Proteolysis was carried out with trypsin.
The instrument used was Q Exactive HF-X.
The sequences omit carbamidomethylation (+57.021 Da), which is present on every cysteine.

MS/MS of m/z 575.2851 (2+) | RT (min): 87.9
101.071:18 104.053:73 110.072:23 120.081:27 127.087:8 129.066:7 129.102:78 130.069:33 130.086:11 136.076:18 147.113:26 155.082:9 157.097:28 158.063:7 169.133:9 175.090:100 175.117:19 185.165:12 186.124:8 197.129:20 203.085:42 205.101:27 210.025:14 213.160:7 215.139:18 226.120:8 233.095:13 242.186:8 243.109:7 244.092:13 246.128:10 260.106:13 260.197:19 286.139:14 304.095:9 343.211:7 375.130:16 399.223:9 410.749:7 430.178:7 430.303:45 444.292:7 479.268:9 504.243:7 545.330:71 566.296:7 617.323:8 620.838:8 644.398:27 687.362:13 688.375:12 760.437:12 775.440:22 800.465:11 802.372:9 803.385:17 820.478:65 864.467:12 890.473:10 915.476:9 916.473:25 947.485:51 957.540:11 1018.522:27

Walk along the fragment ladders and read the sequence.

The precursor at m/z 575.2851 with charge 2+ has a neutral mass of 1148.556 Da.

Take water plus a proton (19.018) as the start and read the y series from the C-terminus:
y1 147.113: +128.095 = K
y2 260.197: +113.084 = L/I
y4 430.303: +170.106 = perhaps A + V, or G + L/I (order unknown)
y5 545.330: +115.027 = possibly D
y6 644.398: +99.068 = V
y7 775.440: +131.042 = M
y8 890.473: +115.033 = D
y9 947.485: +57.012 = G
y10 1018.522: +71.037 = A
Interval from the last y ion to the full peptide (MH+): 131.04 = M

We read the b series from the N-terminus, starting from a proton (1.007):
b2 203.085: +202.078 = perhaps A + M, or D + S, or T + T (order unknown)
b3 260.106: +57.021 = G
b4 375.130: +115.024 = D

Combined: MAGDMV[gap 115.027][gap 170.106]LK. These steps give only the mass of each gap. Mass does not tell L from I, so L stands for either.

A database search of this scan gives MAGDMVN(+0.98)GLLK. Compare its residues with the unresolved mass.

115.027: N(+0.98), 115.027 by calculation
170.106: GL, 170.106 by calculation
Calculated mass 1148.557 Da; observed 1148.556 Da.

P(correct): 99%
Interpreted peaks: 147.113 -> y1; 260.197 -> y2; 430.303 -> y4; 545.330 -> y5; 644.398 -> y6; 775.440 -> y7; 890.473 -> y8; 947.485 -> y9; 1018.522 -> y10; 203.085 -> b2; 260.106 -> b3; 375.130 -> b4; 129.102 -> y1-H2O; 130.086 -> y1-NH3; 242.186 -> y2-H2O; 175.090 -> a2; 101.071 -> internal AG-CO; 129.066 -> internal AG; 244.092 -> internal AGD; 286.139 -> internal N(+0.98)GL; 304.095 -> internal GDM; 399.223 -> internal N(+0.98)GLL; 104.053 -> Imm-M